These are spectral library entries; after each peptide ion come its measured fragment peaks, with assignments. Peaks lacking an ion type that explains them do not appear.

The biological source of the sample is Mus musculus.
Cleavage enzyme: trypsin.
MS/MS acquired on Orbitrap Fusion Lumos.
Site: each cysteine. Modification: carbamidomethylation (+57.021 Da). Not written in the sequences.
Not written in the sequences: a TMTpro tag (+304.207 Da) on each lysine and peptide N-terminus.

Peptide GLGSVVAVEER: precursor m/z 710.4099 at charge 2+
	'112.087' '9' "imm R-NH3"
	'158.092' '17' "y1-NH3"
	'175.118' '100' "y1"
	'287.134' '6' "y2-NH3"
	'304.161' '34' "y2"
	'305.214' '31' "cleaved tag"
	'362.235' '8' "b1"
	'475.319' '5' "b2"
	'601.362' '4' "b4-H2O"
	'603.309' '6' "y5"
	'619.372' '12' "b4"
	'690.448' '4' "a5"
	'700.430' '4' "b5-H2O"
	'702.376' '4' "y6"
	'718.440' '20' "b5"
	'817.508' '9' "b6"
	'888.545' '12' "b7"
	'945.497' '7' "y9"
Certainty: 0.99